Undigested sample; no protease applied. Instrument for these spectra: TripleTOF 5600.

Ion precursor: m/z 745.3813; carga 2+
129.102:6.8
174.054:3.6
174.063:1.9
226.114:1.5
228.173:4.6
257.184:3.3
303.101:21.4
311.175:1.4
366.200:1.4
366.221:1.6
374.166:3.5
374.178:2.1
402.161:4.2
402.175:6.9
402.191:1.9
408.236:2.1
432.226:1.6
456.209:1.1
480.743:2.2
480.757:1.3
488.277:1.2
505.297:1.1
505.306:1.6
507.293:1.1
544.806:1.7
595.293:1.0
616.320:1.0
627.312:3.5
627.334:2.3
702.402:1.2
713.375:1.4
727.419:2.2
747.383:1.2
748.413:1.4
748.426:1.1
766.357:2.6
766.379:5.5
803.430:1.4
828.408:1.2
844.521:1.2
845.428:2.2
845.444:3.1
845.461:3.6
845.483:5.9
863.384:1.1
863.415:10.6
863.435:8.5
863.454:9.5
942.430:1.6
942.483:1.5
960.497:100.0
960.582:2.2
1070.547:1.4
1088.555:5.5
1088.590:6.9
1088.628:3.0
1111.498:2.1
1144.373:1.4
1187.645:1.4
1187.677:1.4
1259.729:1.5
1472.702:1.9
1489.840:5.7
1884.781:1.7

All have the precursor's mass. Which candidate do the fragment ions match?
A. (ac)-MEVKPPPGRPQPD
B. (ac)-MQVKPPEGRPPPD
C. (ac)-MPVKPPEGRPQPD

Choice A ((ac)-MEVKPPPGRPQPD). The b and y ions that match come to 13 for A, 1 for B and 2 for C.

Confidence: very high, 99%
Ions assigned:
| m/z | ion |
|---|---|
| 174.05 | b1 |
| 226.11 | int(PQ) |
| 228.17 | int(VK) |
| 303.10 | b2 |
| 374.18 | a3 |
| 402.18 | b3 |
| 408.24 | int(PPGR) |
| 432.23 | y8^2 |
| 456.21 | y4 |
| 480.74 | y9^2 |
| 544.81 | y10^2 |
| 595.29 | y5-NH3 |
| 627.31 | b5 |
| 766.38 | y7 |
| 803.43 | b7-H2O |
| 845.43 | y8-H2O |
| 863.44 | y8 |
| 942.48 | y9-H2O |
| 960.50 | y9 |
| 1070.55 | y10-H2O |
| 1088.59 | y10 |
| 1187.65 | y11 |